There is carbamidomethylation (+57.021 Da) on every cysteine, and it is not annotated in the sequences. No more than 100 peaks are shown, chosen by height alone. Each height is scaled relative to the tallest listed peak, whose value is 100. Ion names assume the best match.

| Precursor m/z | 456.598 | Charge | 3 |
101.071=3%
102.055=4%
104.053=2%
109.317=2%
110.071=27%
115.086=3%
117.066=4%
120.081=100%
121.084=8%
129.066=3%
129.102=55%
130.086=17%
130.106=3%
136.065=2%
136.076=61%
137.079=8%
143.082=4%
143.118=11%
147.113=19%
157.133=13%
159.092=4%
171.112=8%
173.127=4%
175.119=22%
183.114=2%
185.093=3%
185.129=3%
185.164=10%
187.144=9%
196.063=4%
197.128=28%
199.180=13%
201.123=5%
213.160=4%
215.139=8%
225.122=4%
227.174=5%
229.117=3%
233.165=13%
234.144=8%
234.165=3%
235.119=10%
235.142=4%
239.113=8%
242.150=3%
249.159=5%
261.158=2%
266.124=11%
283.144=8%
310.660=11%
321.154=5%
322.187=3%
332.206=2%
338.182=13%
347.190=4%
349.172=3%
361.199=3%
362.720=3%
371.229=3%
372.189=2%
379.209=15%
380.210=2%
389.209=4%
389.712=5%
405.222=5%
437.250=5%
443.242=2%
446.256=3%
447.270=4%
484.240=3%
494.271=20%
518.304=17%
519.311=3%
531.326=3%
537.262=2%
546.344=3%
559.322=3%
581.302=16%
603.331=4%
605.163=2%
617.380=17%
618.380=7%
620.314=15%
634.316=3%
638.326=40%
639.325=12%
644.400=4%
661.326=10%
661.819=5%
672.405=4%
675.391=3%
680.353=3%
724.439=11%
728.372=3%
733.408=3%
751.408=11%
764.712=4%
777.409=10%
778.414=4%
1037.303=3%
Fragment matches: 136.076 imm. Y | 638.326 y6 | 110.071 imm. H | 175.119 y1 | 494.271 y4 | 617.380 b6 | 518.304 b5 | 581.302 y5 | 620.314 y6-H2O | 338.182 y2 | 639.325 y6 isotope | 751.408 y7 | 310.660 y6-H2O++ | 137.079 imm. Y isotope | 618.380 b6 isotope | 437.250 y3 | 405.222 b4 | 321.154 y2-NH3 | 447.270 internal-PHVL | 519.311 b5 isotope
ID: APHVLVLGSGVYR
Match confidence: almost certain
Mods: none; Molecular formula: C63H102N18O16; Monoisotopic mass: 1366.7721 Da; Observed mass: 1366.772 Da; Order not shown by the fragments: A1-V4

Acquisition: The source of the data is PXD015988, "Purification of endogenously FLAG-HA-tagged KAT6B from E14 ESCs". The sample was prepared from Mus musculus. Recorded for this sample: strain: E14 embryonic stem cells; material: nuclear extract; genotype: endogenous N-terminal FLAG-HA-tagged Kat6b; treatment: FLAG affinity purification, bait KAT6B; extract: anti-FLAG pull-down eluate, in-gel trypsin digest. Proteolysis was carried out with trypsin. The instrument was Orbitrap Fusion Lumos, and the fragmentation method was HCD.